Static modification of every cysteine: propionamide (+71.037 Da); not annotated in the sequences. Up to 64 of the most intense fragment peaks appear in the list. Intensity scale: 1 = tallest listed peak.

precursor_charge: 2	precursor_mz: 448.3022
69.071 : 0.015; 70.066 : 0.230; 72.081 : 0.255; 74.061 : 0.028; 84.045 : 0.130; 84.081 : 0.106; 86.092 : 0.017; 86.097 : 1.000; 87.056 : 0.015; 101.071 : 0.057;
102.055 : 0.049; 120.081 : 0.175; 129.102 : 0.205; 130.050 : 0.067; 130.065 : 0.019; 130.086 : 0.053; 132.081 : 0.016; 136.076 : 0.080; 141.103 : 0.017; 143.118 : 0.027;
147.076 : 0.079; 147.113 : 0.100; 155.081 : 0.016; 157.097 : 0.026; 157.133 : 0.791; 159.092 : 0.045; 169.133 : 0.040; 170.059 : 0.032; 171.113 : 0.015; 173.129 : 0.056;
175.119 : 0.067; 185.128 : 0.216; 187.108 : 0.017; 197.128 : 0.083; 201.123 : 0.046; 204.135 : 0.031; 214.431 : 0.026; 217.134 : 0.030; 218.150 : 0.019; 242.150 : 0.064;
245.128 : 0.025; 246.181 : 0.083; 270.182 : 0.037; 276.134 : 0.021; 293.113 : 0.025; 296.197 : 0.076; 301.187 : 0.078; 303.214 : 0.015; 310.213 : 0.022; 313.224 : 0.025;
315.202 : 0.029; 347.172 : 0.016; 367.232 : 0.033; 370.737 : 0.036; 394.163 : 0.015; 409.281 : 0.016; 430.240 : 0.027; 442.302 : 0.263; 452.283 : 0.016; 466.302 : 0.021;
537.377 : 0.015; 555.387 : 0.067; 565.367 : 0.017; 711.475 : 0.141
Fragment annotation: {"70.066": "imm(P)", "72.081": "imm(V)", "84.081": "imm(K-17)", "86.097": "imm(L/I)", "129.102": "y1-18", "130.086": "y1-17", "143.118": "int. LG-28", "147.113": "y1", "157.097": "int. GV", "157.133": "a2", "169.133": "int. PV-28", "171.113": "int. LG", "185.128": "b2", "197.128": "int. PV", "242.150": "b3", "246.181": "y2", "270.182": "int. LGV", "296.197": "int. PVV", "310.213": "int. VLP", "367.232": "int. GVLP", "409.281": "int. VLPV", "442.302": "y4", "555.387": "y5", "711.475": "y7"}
Top hit: ALGVLPVVK
P(correct): 99%
Chemical formula: C43H78N10O10 | Precursor error: -0.4 ppm | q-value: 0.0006 | Measured neutral mass: 894.590 Da | Residues whose order the peaks leave open: A1-L2, P6-V7

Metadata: Recorded for this sample: method: Q Exactive HF. Digestion was done with trypsin. The fragments were produced by HCD.